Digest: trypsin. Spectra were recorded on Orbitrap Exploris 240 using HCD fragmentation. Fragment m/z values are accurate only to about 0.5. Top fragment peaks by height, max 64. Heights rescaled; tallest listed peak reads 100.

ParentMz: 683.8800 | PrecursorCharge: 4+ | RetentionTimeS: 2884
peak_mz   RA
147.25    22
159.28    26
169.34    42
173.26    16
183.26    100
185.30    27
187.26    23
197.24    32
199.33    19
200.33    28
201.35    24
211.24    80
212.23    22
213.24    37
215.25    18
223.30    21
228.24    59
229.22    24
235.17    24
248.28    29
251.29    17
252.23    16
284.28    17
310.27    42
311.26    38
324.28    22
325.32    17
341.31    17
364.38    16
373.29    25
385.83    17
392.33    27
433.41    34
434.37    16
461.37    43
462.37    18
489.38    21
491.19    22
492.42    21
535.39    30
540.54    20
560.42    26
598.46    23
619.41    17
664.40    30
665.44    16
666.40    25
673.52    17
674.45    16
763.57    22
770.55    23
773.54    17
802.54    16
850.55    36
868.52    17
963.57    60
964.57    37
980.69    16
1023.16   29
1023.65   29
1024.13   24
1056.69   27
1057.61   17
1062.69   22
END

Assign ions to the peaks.
147.25 (y1), 248.28 (y2), 535.39 (y5), 664.40 (y6), 850.55 (y8), 963.57 (y9), 1062.69 (y10), 1023.16 (y19^2), 228.24 (b2), 461.37 (y4-NH3), 211.24 (b2-NH3), 200.33 (a2), 763.57 (y7 or y14^2), 462.37 (y4-NH3 M+1), 665.44 (y6 M+1), 964.57 (y9 M+1)

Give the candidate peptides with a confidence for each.
LNPLLHPPDPIVINHVISVEGTETK
How sure: near certain, 99%

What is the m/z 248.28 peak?
m/z 248.28 is assigned as y2, that is, the last 2 residues (TK), charge 1+.

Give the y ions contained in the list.
y1, y2, y5, y6, y8, y9, y10 and y19.